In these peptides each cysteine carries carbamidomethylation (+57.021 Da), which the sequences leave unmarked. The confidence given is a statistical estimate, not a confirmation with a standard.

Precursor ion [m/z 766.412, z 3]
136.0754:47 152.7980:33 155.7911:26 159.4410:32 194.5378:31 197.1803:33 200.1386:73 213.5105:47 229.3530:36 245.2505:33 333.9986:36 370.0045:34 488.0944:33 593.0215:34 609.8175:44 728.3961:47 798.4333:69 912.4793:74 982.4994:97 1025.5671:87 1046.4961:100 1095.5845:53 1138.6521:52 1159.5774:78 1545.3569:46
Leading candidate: NLLDKVDNLIIGGGM(+15.99)GYTFIK
Assignment confidence: 0.90
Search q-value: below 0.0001 | From protein: Phosphoglycerate kinase (pgk, A0A2D3L615) | Species: Prevotella intermedia | Neutral mass: 2296.214 Da | Order not fixed by the main ion series: N1-D7, G12-M15, G16-K21
Interpreted peaks:
immonium Y: 136.0754
a(2): 200.1386
y(6): 728.3961
b(7): 798.4333
b(8): 912.4793
y(10)-CH4SO: 982.4994
b(9): 1025.5671
y(10): 1046.4961
y(11)-CH4SO: 1095.5845
b(10): 1138.6521
y(11): 1159.5774

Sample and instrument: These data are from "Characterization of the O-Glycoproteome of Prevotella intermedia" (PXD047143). Organism: Prevotella intermedia ATCC 25611 = DSM 20706. Sample details: strain: ATCC 25611. The enzyme used for digestion was trypsin. Note that the instrument was Orbitrap Fusion Lumos.